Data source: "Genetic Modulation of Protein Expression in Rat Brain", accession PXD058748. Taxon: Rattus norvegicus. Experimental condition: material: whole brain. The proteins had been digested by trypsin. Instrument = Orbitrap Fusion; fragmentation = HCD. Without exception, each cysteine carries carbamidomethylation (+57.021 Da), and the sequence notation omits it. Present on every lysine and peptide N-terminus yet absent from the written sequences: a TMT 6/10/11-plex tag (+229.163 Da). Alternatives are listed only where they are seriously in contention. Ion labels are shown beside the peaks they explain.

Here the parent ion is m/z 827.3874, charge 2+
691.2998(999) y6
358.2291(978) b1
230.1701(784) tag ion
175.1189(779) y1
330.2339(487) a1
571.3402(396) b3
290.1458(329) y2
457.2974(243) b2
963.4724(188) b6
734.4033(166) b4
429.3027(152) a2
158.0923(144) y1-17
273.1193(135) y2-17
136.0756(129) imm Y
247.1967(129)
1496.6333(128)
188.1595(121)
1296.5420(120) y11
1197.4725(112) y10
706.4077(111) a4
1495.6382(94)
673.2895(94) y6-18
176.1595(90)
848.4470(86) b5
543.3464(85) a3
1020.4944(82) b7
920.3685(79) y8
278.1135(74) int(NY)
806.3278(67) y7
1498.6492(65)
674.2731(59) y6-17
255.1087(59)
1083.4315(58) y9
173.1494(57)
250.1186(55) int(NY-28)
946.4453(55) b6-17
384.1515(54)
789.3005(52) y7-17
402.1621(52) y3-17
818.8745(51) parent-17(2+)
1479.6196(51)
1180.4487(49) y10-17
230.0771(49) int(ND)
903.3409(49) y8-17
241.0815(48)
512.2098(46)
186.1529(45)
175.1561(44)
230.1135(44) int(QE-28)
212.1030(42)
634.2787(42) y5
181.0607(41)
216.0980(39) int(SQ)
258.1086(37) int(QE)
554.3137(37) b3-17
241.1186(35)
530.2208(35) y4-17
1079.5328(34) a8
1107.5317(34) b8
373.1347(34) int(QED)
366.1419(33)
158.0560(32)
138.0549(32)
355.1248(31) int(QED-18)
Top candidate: QVNYNDGSQEDR [almost certain, 99%]
Intensity explained: 86%
Bond coverage: 10 of 11
Taxon: Rattus norvegicus